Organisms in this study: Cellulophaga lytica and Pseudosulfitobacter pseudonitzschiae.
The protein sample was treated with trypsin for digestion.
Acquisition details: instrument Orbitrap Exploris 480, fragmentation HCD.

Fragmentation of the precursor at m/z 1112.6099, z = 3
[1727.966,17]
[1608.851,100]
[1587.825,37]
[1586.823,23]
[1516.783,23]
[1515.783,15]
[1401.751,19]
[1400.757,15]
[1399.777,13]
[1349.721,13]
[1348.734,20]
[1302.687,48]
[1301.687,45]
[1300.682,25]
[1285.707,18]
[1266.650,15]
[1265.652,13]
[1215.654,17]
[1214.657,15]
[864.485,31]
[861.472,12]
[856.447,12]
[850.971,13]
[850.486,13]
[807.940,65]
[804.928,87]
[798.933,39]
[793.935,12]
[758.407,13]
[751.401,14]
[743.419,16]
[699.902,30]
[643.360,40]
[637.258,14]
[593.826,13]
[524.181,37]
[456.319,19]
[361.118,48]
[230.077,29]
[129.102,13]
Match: AKISQSDKNTLVISEIPYGTNTSSLIDSILK [weak, 60%]; or anything else [weak, 40%]
Precursor neutral mass: 3334.808 Da
Annotated peaks:
- 1348.734: y13
- 1608.851: y15
- 804.928: y15^2+
- 861.472: y16^2+
- 593.826: b11^2+
- 1285.707: b12
- 643.360: b12^2+
- 699.902: b13^2+
- 743.419: b14^2+
- 807.940: b15^2+
- 1727.966: b16
- 864.485: b16^2+
- 129.102: y1-H2O
- 798.933: b15-H2O^2+